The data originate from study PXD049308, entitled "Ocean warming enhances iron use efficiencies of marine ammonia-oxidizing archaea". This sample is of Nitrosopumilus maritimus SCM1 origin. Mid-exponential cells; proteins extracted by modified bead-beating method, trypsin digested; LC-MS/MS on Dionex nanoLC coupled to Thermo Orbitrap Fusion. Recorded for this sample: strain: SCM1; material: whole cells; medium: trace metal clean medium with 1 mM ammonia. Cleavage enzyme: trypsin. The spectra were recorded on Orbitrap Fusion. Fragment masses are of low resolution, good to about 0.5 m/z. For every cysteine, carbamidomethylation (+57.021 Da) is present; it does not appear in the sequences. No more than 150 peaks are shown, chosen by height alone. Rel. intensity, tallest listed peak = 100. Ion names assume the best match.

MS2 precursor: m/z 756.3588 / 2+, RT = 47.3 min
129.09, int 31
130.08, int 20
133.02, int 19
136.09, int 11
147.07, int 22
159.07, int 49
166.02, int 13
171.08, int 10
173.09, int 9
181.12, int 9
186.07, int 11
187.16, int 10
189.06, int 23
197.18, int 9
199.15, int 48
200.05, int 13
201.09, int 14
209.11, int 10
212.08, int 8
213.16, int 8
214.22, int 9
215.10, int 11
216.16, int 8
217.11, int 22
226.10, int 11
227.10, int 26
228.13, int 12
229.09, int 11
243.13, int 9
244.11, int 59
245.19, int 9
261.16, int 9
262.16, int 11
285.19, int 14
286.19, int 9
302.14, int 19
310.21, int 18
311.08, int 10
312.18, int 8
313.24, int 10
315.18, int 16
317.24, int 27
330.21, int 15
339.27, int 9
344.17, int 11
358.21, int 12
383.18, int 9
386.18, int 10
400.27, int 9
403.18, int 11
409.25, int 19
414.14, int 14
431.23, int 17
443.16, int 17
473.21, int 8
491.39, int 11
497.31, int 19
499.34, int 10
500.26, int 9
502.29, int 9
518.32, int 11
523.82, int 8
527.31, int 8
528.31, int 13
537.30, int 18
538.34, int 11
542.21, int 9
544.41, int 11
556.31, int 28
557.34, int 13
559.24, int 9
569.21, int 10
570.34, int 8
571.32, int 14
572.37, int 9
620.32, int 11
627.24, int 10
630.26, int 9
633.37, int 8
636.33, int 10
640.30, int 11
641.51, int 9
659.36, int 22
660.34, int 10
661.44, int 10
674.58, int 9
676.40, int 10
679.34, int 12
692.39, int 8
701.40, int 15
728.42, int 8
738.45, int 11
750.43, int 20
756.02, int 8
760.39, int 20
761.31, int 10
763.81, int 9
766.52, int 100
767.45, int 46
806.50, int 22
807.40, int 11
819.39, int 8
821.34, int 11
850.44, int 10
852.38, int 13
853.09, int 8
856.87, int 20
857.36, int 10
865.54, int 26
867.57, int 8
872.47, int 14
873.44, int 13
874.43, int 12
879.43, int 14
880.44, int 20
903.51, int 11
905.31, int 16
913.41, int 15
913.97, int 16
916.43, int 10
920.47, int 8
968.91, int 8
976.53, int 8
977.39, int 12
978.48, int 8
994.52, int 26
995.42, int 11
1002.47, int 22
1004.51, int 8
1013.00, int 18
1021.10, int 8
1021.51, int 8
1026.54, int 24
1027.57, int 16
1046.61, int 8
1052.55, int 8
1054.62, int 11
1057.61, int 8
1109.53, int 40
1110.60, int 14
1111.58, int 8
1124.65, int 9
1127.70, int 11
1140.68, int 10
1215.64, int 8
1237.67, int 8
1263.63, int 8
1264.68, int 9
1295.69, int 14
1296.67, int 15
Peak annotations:
m/z 147.07: y(1) +K
m/z 262.16: y(2) +D
m/z 409.25: y(3) +F
m/z 556.31: y(4) +F
m/z 766.52: y(6) +PL
m/z 865.54: y(7) +V
m/z 994.52: y(8) +E
m/z 1109.53: y(9) +D
m/z 1295.69: y(10) +W
m/z 217.11: b(2) +SE
m/z 403.18: b(3) +W
m/z 518.32: b(4) +D
m/z 129.09: y(1)-H2O
m/z 244.11: y(2)-H2O
m/z 976.53: y(8)-H2O
m/z 199.15: b(2)-H2O
m/z 728.42: b(6)-H2O
m/z 189.06: a(2)
m/z 159.07: imm. W
m/z 557.34: y(4) iso1
m/z 767.45: y(6) iso1
m/z 995.42: y(8) iso1
m/z 1110.60: y(9) iso1
Best candidate: SEWDEVPLFFDK, probability 0.99
Modified residues: none | Chemical formula: C72H98N14O22 | Theoretical neutral mass: 1510.6980 Da | Error: +3.3 ppm | Matched intensity: 30% | Cleavages seen: 9 of 11 | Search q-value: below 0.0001 | Source protein: Metallophosphoesterase (Nmar_1084, A9A4K2) | Residues: 83-94 | Species: Nitrosopumilus maritimus | Measured neutral mass: 1510.703 Da | Residues the ladder does not order: S1-E2, P7-L8